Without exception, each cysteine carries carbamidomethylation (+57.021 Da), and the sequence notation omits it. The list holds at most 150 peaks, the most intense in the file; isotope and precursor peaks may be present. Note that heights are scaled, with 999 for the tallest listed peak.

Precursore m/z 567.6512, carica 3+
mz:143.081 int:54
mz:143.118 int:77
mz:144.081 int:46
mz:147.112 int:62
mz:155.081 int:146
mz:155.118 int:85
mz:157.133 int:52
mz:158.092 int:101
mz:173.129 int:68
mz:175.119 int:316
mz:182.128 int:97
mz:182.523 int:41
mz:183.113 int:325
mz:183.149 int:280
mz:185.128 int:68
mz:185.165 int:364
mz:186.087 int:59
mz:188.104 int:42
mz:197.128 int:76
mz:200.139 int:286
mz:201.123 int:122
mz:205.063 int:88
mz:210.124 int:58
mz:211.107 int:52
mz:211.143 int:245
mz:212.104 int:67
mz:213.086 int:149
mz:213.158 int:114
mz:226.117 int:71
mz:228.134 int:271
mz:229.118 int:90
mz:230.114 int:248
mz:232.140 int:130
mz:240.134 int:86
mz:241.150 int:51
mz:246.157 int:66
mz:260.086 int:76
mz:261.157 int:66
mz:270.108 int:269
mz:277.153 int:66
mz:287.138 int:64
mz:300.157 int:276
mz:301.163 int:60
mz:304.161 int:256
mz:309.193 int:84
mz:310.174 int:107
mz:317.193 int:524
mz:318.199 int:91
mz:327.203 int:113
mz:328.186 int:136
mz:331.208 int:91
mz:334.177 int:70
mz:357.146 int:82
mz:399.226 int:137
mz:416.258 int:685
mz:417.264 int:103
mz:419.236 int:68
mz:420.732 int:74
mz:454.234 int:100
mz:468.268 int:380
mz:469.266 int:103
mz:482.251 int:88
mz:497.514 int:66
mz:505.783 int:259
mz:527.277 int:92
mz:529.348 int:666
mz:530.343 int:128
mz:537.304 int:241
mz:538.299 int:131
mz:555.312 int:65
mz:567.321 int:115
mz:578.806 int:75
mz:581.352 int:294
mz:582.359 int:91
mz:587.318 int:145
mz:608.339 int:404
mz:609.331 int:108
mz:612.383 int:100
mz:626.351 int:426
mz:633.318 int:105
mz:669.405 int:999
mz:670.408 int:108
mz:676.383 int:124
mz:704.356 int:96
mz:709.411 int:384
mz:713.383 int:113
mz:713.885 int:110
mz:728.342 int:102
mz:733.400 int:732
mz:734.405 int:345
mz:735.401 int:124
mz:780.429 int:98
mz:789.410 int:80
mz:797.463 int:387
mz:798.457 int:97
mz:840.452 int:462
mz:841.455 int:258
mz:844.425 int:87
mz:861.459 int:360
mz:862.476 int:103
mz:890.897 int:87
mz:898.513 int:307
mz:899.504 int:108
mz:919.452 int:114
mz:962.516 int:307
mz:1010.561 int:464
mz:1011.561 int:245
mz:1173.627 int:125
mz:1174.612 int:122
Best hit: QVVIDAITQGM[Oxidation]LVAAR (99%)
Backbone bonds with an ion: 13 of 15; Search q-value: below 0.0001; Protein match: Transcription termination/antitermination protein NusA (nusA, A0A150WBV4); Location: 25-40; Organism: Bdellovibrio bacteriovorus; Stretches of unproven order: Q1-V2, I4-D5
Fragment ions: 669.405 -> y(7)-CH4SO; 733.400 -> y(7); 416.258 -> y(4); 529.348 -> y(5); 317.193 -> y(3); 626.351 -> b(6); 608.339 -> b(6)-H2O; 797.463 -> y(8)-CH4SO; 861.459 -> y(8); 734.405 -> y(7) M+1; 175.119 -> y(1); 898.513 -> y(9)-CH4SO; 962.516 -> y(9); 200.139 -> a(2); 300.157 -> internal IDA; 228.134 -> b(2); 537.304 -> b(5)-H2O; 399.226 -> internal VIDA; 328.186 -> internal VID; 538.299 -> y(10)++; 676.383 -> y(6); 735.401 -> y(7) M+2; 327.203 -> b(3); 670.408 -> y(7)-CH4SO M+1; 609.331 -> b(6)-NH3; 310.174 -> b(3)-NH3; 417.264 -> y(4) M+1; 158.092 -> y(1)-NH3; 612.383 -> y(6)-CH4SO; 318.199 -> y(3) M+1; 844.425 -> y(8)-NH3; 309.193 -> b(3)-H2O; 246.157 -> y(2); 555.312 -> b(5); 301.163 -> internal IDA M+1; 210.124 -> b(2)-H2O; 211.107 -> b(2)-NH3

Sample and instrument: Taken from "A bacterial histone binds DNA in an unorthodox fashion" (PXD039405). Sample details: organism: Bdellovibrio bacteriovorus; material: cells; extract: whole cell extract; method: Q Exactive, HCD, 120 min gradient. The digestion used trypsin. MS2 fragmentation method: HCD.